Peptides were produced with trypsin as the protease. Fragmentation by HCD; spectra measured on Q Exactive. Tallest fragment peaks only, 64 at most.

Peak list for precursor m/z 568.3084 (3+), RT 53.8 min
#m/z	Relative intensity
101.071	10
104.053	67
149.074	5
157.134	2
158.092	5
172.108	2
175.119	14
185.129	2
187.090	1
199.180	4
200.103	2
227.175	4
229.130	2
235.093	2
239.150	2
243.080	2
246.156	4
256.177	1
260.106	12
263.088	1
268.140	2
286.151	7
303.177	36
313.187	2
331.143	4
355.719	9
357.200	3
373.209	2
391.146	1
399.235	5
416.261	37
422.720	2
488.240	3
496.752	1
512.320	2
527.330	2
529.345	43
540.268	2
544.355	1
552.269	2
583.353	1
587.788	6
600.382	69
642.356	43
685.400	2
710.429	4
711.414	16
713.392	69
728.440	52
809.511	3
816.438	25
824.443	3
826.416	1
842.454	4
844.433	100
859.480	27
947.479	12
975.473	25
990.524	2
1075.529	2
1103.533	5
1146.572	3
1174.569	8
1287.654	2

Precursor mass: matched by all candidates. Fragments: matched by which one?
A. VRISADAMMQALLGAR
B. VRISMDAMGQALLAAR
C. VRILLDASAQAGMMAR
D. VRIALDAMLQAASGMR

A, peptide VRISADAMMQALLGAR. b and y ion matches: 23 for A, 3 for B, 3 for C and 2 for D.

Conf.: 99%
Peak assignments: 101.071 -> immonium Q | 104.053 -> immonium M | 157.134 -> int(AL-CO) | 158.092 -> y1-NH3 | 172.108 -> int(QA-CO) | 175.119 -> y1 | 185.129 -> int(AL) | 199.180 -> int(LL-CO) | 200.103 -> int(QA) | 227.175 -> int(LL) | 229.130 -> y2-NH3 | 235.093 -> int(MM-CO) | 239.150 -> b2-NH3 | 246.156 -> y2 | 256.177 -> b2 | 260.106 -> int(MQ) | 263.088 -> int(MM) | 286.151 -> y3-NH3 | 303.177 -> y3 | 313.187 -> int(QAL) | 331.143 -> int(MQA) | 357.200 -> b7(2+) | 391.146 -> int(MMQ) | 399.235 -> y4-NH3 | 416.261 -> y4 | 422.720 -> b8(2+) | 488.240 -> b9(2+) | 512.320 -> y5-NH3 | 527.330 -> b5 | 529.345 -> y5 | 552.269 -> b10(2+) | 583.353 -> y6-NH3 | 587.788 -> b11(2+) | 600.382 -> y6 | 642.356 -> b6 | 685.400 -> a7 | 711.414 -> y7-NH3 | 713.392 -> b7 | 728.440 -> y7 | 816.438 -> a8 | 826.416 -> b8-H2O | 842.454 -> y8-NH3 | 844.433 -> b8 | 859.480 -> y8 | 947.479 -> a9 | 975.473 -> b9 | 990.524 -> y9 | 1103.533 -> b10 | 1146.572 -> a11 | 1174.569 -> b11 | 1287.654 -> b12